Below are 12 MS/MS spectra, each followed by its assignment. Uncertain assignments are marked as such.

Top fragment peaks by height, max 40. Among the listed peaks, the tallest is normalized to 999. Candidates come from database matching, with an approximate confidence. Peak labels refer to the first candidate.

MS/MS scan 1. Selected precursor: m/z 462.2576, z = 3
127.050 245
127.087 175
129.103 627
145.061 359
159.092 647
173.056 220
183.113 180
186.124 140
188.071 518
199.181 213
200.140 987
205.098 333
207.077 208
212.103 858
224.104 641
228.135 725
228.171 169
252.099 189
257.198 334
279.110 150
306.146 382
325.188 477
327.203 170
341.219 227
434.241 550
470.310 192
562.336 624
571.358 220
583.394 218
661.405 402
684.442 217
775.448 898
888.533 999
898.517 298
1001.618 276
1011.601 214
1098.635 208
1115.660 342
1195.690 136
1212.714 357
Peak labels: {"y1": 205.10, "y2": 306.15, "y3": 434.24, "y4": 562.34, "y5": 661.41, "y6": 775.45, "y7": 888.53, "y8": 1001.62, "y9": 1115.66, "y10": 1212.71, "b2": 173.06, "y9-NH3": 1098.64, "y10-NH3": 1195.69, "b3-H2O": 252.10, "a2": 145.06, "internal-NI-CO": 200.14, "internal-PN": 212.10, "internal-NI": 228.14, "internal-VK": 228.17, "internal-KK": 257.20, "internal-PNI": 325.19, "internal-INV": 327.20, "internal-NII": 341.22, "internal-NVKK": 470.31, "immonium W": 159.09}
Plausible peptides:
* DGPNIINVKKTW (firm, 99%)
Modified residues: none

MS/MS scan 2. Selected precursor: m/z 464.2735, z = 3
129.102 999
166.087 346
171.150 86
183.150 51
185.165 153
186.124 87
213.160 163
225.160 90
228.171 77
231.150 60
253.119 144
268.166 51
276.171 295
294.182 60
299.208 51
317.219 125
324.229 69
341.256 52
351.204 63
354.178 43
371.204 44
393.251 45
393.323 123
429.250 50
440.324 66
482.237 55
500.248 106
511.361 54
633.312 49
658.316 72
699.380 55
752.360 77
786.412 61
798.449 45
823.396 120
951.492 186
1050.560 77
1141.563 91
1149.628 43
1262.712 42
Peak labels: {"y1": 166.09, "y2": 253.12, "y7": 752.36, "y8": 823.40, "y9": 951.49, "y10": 1050.56, "y11": 1149.63, "y12": 1262.71, "b3": 341.26, "b4": 440.32, "b2-NH3": 225.16, "b3-NH3": 324.23, "internal-VKA": 299.21, "internal-KAGN": 371.20}
Plausible peptides:
* KLVVKAGNKEASF (firm, 99%)
Modified residues: none

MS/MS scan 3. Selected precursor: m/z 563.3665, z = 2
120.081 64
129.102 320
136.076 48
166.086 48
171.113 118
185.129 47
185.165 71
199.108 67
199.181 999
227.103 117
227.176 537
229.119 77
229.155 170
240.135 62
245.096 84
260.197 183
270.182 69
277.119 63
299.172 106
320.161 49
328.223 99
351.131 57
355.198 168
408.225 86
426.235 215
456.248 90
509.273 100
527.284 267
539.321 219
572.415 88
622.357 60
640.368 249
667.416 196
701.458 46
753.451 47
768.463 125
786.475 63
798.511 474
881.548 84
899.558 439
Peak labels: {"y2": 260.20, "y5": 572.42, "y6": 701.46, "y7": 798.51, "y8": 899.56, "b2": 227.18, "b3": 328.22, "b7": 753.45, "y8-H2O": 881.55, "a2": 199.18, "internal-TP-CO": 171.11, "internal-AI": 185.13, "internal-TP": 199.11, "internal-PE": 227.10, "internal-PEK": 355.20, "internal-PEKA": 426.24, "internal-TPEK": 456.25, "internal-PEKAI": 539.32, "internal-PEKAIK": 667.42}
Plausible peptides:
* LITPEKAIKL (firm, 99%)
Modified residues: none

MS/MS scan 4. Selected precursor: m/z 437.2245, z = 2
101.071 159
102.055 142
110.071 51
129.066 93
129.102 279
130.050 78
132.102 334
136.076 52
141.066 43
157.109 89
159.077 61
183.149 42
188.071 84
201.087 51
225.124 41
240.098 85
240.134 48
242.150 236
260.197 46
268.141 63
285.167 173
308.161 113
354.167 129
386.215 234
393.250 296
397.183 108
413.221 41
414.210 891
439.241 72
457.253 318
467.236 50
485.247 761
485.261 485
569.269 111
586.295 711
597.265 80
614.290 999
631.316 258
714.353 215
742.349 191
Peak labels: {"y1": 132.10, "b2": 285.17, "b3": 414.21, "b4": 485.25, "b5": 614.29, "b6": 742.35, "y2-H2O": 242.15, "b2-NH3": 268.14, "b3-NH3": 397.18, "b4-H2O": 467.24, "b5-NH3": 597.27, "a3": 386.22, "a4": 457.25, "a5": 586.30, "a6": 714.35, "internal-EA": 201.09, "immonium Q": 101.07, "immonium E": 102.06}
Plausible peptides:
* RQEAEQL (good, 90%)
Modified residues: none

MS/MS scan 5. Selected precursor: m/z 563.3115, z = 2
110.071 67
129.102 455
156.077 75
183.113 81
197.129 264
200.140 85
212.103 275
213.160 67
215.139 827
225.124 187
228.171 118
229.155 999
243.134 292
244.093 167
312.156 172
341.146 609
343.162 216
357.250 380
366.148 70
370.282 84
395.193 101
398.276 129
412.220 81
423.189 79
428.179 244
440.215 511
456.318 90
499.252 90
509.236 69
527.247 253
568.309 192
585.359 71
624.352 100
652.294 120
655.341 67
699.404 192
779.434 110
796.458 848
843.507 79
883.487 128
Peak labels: {"y2": 229.16, "y3": 357.25, "y4": 456.32, "y5": 585.36, "y6": 699.40, "y7": 796.46, "y8": 883.49, "b2": 243.13, "y7-NH3": 779.43, "b2-H2O": 225.12, "b3-H2O": 312.16, "b6-H2O": 652.29, "a2": 215.14, "internal-PN": 212.10, "internal-VK": 228.17, "internal-NE": 244.09, "internal-PNE": 341.15, "internal-NEV": 343.16, "internal-LSPN": 412.22, "internal-SPNE": 428.18, "internal-PNEV": 440.22, "internal-PNEVK": 568.31}
Plausible peptides:
* ELSPNEVKPL (firm, 99%)
Modified residues: none

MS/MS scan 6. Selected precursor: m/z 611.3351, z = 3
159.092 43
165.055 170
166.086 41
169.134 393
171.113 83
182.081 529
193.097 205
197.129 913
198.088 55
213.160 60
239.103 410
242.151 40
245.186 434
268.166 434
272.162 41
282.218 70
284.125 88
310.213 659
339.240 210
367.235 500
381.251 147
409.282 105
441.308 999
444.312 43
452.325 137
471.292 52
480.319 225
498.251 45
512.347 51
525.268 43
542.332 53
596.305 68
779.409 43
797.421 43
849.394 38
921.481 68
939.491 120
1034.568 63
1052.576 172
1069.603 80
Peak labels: {"y1": 182.08, "y2": 239.10, "b8": 797.42, "b10": 939.49, "b11": 1052.58, "b2-H2O": 198.09, "b8-H2O": 779.41, "b10-H2O": 921.48, "b11-H2O": 1034.57}
Plausible peptides:
* QSKPGEVAAAIKTAVAAGY (good, 90%)
Modified residues: none

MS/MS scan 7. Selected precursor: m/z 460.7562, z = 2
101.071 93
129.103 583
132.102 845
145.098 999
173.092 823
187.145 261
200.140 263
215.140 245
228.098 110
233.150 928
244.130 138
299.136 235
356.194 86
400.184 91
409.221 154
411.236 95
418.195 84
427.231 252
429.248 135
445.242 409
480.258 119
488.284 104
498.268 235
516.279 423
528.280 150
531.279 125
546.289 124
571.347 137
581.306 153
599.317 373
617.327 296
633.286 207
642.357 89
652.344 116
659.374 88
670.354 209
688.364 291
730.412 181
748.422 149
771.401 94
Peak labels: {"y1": 132.10, "y2": 233.15, "y8": 748.42, "b2": 173.09, "b3": 244.13, "b5": 429.25, "b6": 516.28, "b7": 617.33, "b8": 688.36, "y2-H2O": 215.14, "y6-H2O": 531.28, "y7-H2O": 659.37, "y8-H2O": 730.41, "b5-H2O": 411.24, "b6-H2O": 498.27, "b7-H2O": 599.32, "b8-H2O": 670.35, "b9-H2O": 771.40, "a2": 145.10, "a6": 488.28, "internal-AK": 200.14}
Plausible peptides:
* TAAKGSTATL (firm, 99%)
Modified residues: none

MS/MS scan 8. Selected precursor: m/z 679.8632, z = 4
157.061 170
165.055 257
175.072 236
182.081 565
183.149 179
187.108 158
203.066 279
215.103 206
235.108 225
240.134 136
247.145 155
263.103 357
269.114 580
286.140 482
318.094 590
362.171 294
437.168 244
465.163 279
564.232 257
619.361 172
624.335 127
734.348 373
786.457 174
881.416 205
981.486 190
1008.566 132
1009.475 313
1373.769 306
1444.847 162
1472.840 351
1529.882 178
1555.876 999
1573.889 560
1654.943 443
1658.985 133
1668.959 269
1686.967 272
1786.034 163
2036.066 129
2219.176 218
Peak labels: {"y1": 182.08, "y2": 269.11, "b2": 203.07, "b3": 318.09, "b4": 465.16, "b5": 564.23, "b19": 2036.07, "a2": 175.07, "a4": 437.17, "internal-DFV": 362.17}
Plausible peptides:
* SDDFVVPIGKAKIERAGDHVTIVSY (good, 90%)
Modified residues: none

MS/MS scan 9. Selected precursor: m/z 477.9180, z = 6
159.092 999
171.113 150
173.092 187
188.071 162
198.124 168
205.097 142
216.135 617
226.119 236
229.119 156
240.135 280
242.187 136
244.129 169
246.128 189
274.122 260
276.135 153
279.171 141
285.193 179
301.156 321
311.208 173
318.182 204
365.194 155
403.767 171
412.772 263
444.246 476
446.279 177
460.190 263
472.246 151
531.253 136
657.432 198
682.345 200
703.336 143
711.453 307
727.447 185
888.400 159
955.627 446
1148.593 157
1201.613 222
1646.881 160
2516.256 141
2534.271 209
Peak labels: {"y2": 318.18, "y3": 446.28, "y9": 1148.59, "y13": 1646.88, "y21": 2534.27, "b2": 216.14, "b4": 444.25, "y20-NH3^2": 1201.61, "y21-H2O": 2516.26, "b2-H2O": 198.12, "b3-H2O": 311.21, "immonium W": 159.09}
Plausible peptides:
* SKIDDKAESELKEQIKKDDSEKWI (good, 90%)
Modified residues: none

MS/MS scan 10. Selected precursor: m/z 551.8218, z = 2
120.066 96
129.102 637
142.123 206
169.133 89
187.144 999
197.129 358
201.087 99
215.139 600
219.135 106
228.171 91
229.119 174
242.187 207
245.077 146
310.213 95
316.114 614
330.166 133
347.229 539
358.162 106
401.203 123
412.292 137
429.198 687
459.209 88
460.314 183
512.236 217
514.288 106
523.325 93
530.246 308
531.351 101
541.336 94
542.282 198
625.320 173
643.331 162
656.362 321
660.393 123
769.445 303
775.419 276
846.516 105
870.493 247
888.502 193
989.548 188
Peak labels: {"y7": 775.42, "y8": 888.50, "b2": 215.14, "b6": 656.36, "b7": 769.45, "b8": 870.49, "b2-H2O": 197.13, "b3-H2O": 310.21, "a2": 187.14}
Plausible peptides:
* TLLAEQLTTI (good, 90%)
Modified residues: none
Further peaks fit a co-eluting peptide: ITLDEAIKVT (2+), giving y1 120.07, y2 219.14, y3 347.23, y4 460.31, y5 531.35, b6 643.33, y6 660.39, y9 989.55

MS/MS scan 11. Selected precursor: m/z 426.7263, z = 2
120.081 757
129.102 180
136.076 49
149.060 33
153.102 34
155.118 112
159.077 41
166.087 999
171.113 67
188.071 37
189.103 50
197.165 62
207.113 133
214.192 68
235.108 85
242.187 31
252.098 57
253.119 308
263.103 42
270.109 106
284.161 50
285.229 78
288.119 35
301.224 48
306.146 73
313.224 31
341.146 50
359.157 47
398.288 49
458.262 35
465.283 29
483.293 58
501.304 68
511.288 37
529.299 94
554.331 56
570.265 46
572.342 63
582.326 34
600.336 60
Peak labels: {"y1": 166.09, "y2": 253.12, "b2": 159.08, "b6": 529.30, "b7": 600.34, "y2-H2O": 235.11, "y3-H2O": 306.15, "b6-H2O": 511.29, "b7-H2O": 582.33, "a6": 501.30, "a7": 572.34, "internal-AV": 171.11, "immonium F": 120.08}
Plausible peptides:
* ASAVISASF (fair, 80%)

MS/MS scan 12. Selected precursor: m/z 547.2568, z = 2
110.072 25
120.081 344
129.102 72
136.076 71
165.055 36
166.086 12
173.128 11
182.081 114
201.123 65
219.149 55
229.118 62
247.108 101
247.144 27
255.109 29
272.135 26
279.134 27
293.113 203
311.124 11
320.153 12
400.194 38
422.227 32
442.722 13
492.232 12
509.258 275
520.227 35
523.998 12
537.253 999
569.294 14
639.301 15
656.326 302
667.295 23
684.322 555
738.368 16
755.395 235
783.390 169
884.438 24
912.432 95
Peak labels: {"y1": 182.08, "y2": 311.12, "b2": 272.14, "b3": 400.19, "b4": 537.25, "b5": 684.32, "b6": 783.39, "b7": 912.43, "y2-H2O": 293.11, "b2-NH3": 255.11, "b4-NH3": 520.23, "b5-NH3": 667.30, "a4": 509.26, "a5": 656.33, "a6": 755.40, "a7": 884.44, "internal-VE-CO": 201.12, "internal-FV-CO": 219.15, "internal-VE": 229.12, "internal-FV": 247.14, "internal-RQH": 422.23, "internal-RQHF": 569.29, "immonium H": 110.07, "immonium F": 120.08, "immonium Y": 136.08}
Plausible peptides:
* DRQHFVEY (firm, 98%)
Modified residues: none

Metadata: Biological source: Caenorhabditis elegans. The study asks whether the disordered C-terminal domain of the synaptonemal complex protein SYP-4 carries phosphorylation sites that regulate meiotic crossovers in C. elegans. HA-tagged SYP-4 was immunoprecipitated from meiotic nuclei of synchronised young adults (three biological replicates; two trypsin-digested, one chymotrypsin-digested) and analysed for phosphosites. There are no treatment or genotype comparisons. The digesting enzyme was chymotrypsin.